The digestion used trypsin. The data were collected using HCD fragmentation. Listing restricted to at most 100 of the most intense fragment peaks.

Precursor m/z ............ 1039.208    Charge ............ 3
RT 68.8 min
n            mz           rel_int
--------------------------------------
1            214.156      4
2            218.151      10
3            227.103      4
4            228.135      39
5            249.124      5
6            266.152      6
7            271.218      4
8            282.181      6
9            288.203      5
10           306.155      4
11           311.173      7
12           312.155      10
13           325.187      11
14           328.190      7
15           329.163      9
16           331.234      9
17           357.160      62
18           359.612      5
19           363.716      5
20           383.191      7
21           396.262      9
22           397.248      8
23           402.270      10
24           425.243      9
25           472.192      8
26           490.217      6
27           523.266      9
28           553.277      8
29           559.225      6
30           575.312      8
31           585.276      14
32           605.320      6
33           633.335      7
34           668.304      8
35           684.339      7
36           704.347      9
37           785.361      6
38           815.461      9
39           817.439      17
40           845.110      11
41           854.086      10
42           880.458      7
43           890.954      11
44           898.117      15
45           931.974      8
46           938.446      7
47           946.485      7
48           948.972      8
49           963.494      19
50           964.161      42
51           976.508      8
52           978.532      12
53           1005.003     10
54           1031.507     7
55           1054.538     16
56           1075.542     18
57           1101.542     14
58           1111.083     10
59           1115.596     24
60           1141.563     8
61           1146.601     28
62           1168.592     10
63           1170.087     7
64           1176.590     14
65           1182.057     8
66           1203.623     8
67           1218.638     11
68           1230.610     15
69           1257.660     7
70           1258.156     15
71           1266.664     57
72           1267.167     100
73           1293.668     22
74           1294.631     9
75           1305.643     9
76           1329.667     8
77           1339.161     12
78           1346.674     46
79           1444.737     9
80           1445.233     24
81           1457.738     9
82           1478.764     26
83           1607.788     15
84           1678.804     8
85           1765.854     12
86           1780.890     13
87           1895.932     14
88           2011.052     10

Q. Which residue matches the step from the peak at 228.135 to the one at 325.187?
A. They sit 97.052 apart, and that matches proline (P) (residue mass 97.053).

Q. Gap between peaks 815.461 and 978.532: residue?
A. The residue mass of tyrosine (Y) is 163.063, which matches the gap of 163.071.

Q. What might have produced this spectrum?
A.
- INPVC(cam)PVDLVIDHSVQVDHYGNLEALAK (near certain, 99%)

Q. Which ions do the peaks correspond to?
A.
218.151: y2
228.135: b2
311.173: int NPV
312.155: int PVD
325.187: b3
331.234: y3
357.160: int PVC(cam)
402.270: y4
425.243: int PVDL
472.192: int HYGN
553.277: int PVC(cam)PV
668.304: int PVC(cam)PVD
815.461: y8
890.954: y16++
963.494: y26+++
978.532: y9
1005.003: y18++
1054.538: y19++
1111.083: y20++
1115.596: y10
1168.592: y21++
1230.610: y11
1257.660: y23-H2O++
1258.156: y23-NH3++
1266.664: y23++
1267.167: y23++ 13C
1329.667: y12
1346.674: y24++
1444.737: y26++
1445.233: y26++ 13C
1457.738: y13
1780.890: y16
1895.932: y17